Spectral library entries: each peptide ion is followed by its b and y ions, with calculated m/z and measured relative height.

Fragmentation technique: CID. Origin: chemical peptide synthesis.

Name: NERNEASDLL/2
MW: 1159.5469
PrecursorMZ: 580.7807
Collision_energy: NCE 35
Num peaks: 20
244.093 6 b2
245.186 20 y2
357.662 2 b6²⁺
360.213 3 y3
400.194 6 b3
401.178 4 b7²⁺
447.245 7 y4
458.691 41 b8²⁺
514.237 9 b4
515.233 100 b9²⁺
518.282 7 y5
523.759 8 y9²⁺
643.279 14 b5
647.325 3 y6
714.317 19 b6
761.368 3 y7
801.349 12 b7
916.375 30 b8
917.469 16 y8
1029.460 7 b9

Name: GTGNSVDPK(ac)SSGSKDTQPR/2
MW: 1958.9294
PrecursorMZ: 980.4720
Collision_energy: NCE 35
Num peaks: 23
400.230 1 y3
501.278 17 y4
616.305 6 y5
631.268 13 b7
665.341 23 y12²⁺
722.855 4 y13²⁺
744.400 3 y6
772.389 2 y14²⁺
815.905 6 y15²⁺
831.432 2 y7
872.927 3 y16²⁺
888.453 5 y8
898.427 4 b9
901.437 6 y17²⁺
1062.517 13 y10
1072.491 1 b11
1232.623 1 y11
1329.676 100 y12
1344.639 2 b14
1444.703 9 y13
1459.666 9 b15
1560.714 1 b16
1688.772 3 b17

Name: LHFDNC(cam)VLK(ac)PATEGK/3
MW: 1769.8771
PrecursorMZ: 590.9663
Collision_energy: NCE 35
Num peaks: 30
199.613 1 b3²⁺
204.134 1 y2
301.661 16 y6²⁺
333.177 3 y3
386.714 10 y7²⁺
394.163 4 b6²⁺
398.219 12 b3
434.225 3 y4
443.697 39 b7²⁺
492.790 3 y9²⁺
500.239 16 b8²⁺
505.262 3 y5
513.246 2 b4
572.805 8 y10²⁺
585.292 3 b9²⁺
602.314 100 y6
627.289 2 b5
633.819 2 b10²⁺
669.337 2 b11²⁺
719.861 3 b12²⁺
760.874 2 y13²⁺
772.420 36 y7
784.382 6 b13²⁺
787.319 10 b6
812.893 2 b14²⁺
885.504 41 y8
886.388 25 b7
984.572 2 y9
999.472 5 b8
1169.577 5 b9

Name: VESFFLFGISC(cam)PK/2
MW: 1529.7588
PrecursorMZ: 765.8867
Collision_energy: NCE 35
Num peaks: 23
229.118 2 b2
244.166 6 y2
316.150 2 b3
404.196 90 y3
404.705 9 y7²⁺
463.219 3 b4
491.228 37 y4
604.312 10 y5
610.287 5 b5
651.831 6 y11²⁺
661.334 50 y6
716.352 2 y12²⁺
723.371 18 b6
808.402 51 y7
870.440 18 b7
921.486 29 y8
927.461 6 b8
1040.545 23 b9
1068.555 27 y9
1127.577 100 b10
1215.623 7 y10
1287.608 14 b11
1302.655 19 y11

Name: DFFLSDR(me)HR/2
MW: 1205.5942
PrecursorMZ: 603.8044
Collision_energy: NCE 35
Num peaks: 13
175.119 3 y1
263.103 5 b2
312.178 7 y2
410.171 11 b3
472.757 5 y7²⁺
482.295 27 y3
516.749 2 b8²⁺
523.255 5 b4
546.291 100 y8²⁺
610.287 2 b5
725.314 4 b6
895.431 3 b7
1032.490 14 b8

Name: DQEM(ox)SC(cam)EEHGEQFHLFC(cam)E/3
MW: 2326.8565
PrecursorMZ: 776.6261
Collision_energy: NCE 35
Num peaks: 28
244.093 5 b2
308.091 9 y2
373.135 4 b3
455.159 5 y3
520.171 3 b4
568.244 2 y4
581.692 1 b9²⁺
607.203 2 b5
652.280 5 y10²⁺
674.724 6 b11²⁺
705.302 4 y5
716.801 5 y11²⁺
738.754 10 b12²⁺
767.233 11 b6
812.288 1 b13²⁺
852.371 4 y6
861.338 12 y13²⁺
880.817 7 b14²⁺
896.276 5 b7
904.854 47 y14²⁺
937.359 13 b15²⁺
978.371 46 y15²⁺
980.429 4 y7
1010.894 38 b16²⁺
1025.319 6 b8
1042.893 100 y16²⁺
1090.909 21 b17²⁺
1166.494 2 y9

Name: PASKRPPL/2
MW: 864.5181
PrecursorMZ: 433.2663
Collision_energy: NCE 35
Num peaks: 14
169.097 23 b2
229.155 7 y2
256.129 9 b3
305.705 2 y5²⁺
326.207 28 y3
349.221 36 y6²⁺
367.719 8 b7²⁺
384.740 71 y7²⁺
482.309 27 y4
540.325 19 b5
610.404 16 y5
637.378 2 b6
697.436 100 y6
768.473 25 y7

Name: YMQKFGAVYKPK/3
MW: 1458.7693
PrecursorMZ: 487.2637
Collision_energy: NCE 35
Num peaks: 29
147.113 2 y1
186.634 2 y3²⁺
244.166 3 y2
268.166 5 y4²⁺
276.136 2 b4²⁺
295.111 11 b2
317.700 4 y5²⁺
353.218 3 y6²⁺
372.261 4 y3
381.729 2 y7²⁺
413.699 3 b7²⁺
423.170 3 b3
455.263 4 y8²⁺
463.234 5 b8²⁺
519.311 11 y9²⁺
535.324 24 y4
544.765 3 b9²⁺
551.265 1 b4
583.340 100 y10²⁺
608.813 2 b10²⁺
634.392 8 y5
648.860 33 y11²⁺
698.333 3 b5
705.429 2 y6
755.354 2 b6
762.451 15 y7
826.392 13 b7
909.519 4 y8
925.460 2 b8

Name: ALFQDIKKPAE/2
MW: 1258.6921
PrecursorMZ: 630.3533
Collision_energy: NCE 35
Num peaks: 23
185.128 1 b2
219.098 2 y2
316.150 25 y3
332.197 4 b3
343.216 3 y6²⁺
400.729 4 y7²⁺
444.245 25 y4
460.255 2 b4
464.759 16 y8²⁺
521.308 13 b9²⁺
538.293 100 y9²⁺
556.827 16 b10²⁺
572.340 21 y5
575.282 11 b5
594.835 14 y10²⁺
685.424 19 y6
688.366 11 b6
800.451 33 y7
816.461 3 b7
928.510 12 y8
944.556 32 b8
1075.578 9 y9
1112.646 2 b10

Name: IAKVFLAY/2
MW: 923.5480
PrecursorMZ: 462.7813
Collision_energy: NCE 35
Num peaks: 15
182.081 60 y1
185.128 17 b2
206.650 2 b4²⁺
253.118 23 y2
313.223 4 b3
366.202 8 y3
372.244 12 b7²⁺
412.292 7 b4
513.271 5 y4
559.360 15 b5
612.339 6 y5
672.444 33 b6
740.434 49 y6
743.481 100 b7
811.471 15 y7

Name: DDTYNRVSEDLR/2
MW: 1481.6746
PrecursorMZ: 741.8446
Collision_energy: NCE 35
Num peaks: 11
288.203 52 y2
403.230 3 y3
576.294 1 y9²⁺
619.305 3 y5
626.818 47 y10²⁺
684.331 23 y11²⁺
718.373 4 y6
765.316 2 b6
1080.459 13 b9
1195.486 100 b10
1308.570 2 b11